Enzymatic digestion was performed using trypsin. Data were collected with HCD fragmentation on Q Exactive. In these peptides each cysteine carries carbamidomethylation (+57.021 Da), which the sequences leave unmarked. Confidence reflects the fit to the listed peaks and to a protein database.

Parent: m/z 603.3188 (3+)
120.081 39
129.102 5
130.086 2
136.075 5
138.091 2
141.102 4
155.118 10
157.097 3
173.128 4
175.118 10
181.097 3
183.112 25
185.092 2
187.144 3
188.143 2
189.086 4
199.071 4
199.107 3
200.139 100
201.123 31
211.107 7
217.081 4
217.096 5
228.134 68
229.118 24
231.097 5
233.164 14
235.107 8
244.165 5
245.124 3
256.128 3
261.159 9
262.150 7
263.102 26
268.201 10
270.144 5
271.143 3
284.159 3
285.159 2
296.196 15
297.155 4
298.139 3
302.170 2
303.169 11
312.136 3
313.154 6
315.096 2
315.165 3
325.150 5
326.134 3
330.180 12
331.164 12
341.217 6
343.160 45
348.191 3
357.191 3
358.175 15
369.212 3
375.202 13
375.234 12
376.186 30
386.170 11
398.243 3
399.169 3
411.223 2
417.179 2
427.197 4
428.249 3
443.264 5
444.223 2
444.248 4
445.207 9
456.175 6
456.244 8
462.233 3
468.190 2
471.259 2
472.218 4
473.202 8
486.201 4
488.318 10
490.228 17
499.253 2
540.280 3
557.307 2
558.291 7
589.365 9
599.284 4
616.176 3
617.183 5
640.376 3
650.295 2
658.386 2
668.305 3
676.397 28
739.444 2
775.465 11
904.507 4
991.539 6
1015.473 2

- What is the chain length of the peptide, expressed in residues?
  17 residues.

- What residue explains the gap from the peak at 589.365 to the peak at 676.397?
  Delta = 87.032; match: serine (S) (residue mass 87.032).

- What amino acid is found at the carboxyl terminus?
  R, arginine.

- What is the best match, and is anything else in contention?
  ISSPTMSLSEVSTLISR
How sure: 99%
Runners-up: n/a

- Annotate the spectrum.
  201.123,b2
676.397,y6
183.112,b2-H2O
375.234,y3
775.465,y7
175.118,y1
488.318,y4
589.365,y5
262.150,y2
991.539,y9
270.144,b3-H2O
173.128,a2
444.248,y8-NH3^2+
904.507,y8
599.284,b6-H2O
245.124,y2-NH3
658.386,y6-H2O
1015.473,b10-H2O

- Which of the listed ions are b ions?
  b2.

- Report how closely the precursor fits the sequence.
  The calculated m/z is 603.3205, so the error is -2.8 ppm.

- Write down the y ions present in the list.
  y1, y2, y3, y4, y5, y6, y7, y8 and y9.

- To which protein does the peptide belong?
  Exonuclease SbcC (KsCSTR_07100, Q1PZM2, Kuenenia stuttgartiensis), residues 244 to 260.